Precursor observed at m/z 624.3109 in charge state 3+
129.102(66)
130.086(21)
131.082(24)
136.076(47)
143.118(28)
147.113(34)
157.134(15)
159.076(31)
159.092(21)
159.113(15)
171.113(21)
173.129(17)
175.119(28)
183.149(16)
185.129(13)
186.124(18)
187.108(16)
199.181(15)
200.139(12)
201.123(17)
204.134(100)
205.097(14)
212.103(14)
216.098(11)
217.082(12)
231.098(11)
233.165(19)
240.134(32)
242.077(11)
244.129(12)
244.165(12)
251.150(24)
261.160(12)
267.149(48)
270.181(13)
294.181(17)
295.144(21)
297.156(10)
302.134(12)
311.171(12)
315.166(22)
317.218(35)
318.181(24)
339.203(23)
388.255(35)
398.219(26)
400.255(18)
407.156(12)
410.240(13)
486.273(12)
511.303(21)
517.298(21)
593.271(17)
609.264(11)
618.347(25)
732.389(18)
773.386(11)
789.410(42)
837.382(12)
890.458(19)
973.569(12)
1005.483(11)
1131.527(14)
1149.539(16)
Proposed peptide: ASVGLFFGSDTGNTEAIGK
Chance of being right: 0.99
Modified residues: none
Chemical formula: C82H127N21O29
Precursor error: +0.0 ppm
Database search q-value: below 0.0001
Source protein: Flavodoxin (fldA, B6EHM0)
Location: 2-20
Measured neutral mass: 1869.911 Da
Order not fixed by the main ion series: A1-S2, V3-G4, L5-F7, G8-S9
Peaks accounted for: y1 at 147.113; y2 at 204.134; y3 at 317.218; y3^2+ at 159.113; y4 at 388.255; y5 at 517.298; y6 at 618.347; y7 at 732.389; y8 at 789.410; y9 at 890.458; y10 at 1005.483; y12 at 1149.539; b2 at 159.076; b4 at 315.166; y1-H2O at 129.102; y1-NH3 at 130.086; y2-H2O at 186.124; y2-NH3 at 187.108; y12-H2O at 1131.527; b3-H2O at 240.134; b4-H2O at 297.156; b5-H2O at 410.240; a2 at 131.082; int GL-CO at 143.118; int AI-CO at 157.134; int GL at 171.113; int AI at 185.129; int FG at 205.097; int NT at 216.098; int DT at 217.082; int TE at 231.098; int LF-CO at 233.165; int SVG at 244.129; int LF at 261.160; int FF-CO at 267.149; int VGL at 270.181; int FF at 295.144; int TEA at 302.134; int GLF at 318.181; int FGSD at 407.156

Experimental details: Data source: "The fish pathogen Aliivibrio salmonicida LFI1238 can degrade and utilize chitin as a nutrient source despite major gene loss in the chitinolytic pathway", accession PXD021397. The sample was obtained from Aliivibrio salmonicida LFI1238. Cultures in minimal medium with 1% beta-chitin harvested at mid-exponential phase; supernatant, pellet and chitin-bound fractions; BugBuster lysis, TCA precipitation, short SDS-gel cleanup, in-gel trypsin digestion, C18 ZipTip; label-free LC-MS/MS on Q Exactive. Sample details: strain: LFI1238; medium: minimal medium with 1% beta-chitin as sole carbon source; time: mid-exponential phase. Digested with trypsin. Setup: Q Exactive, HCD.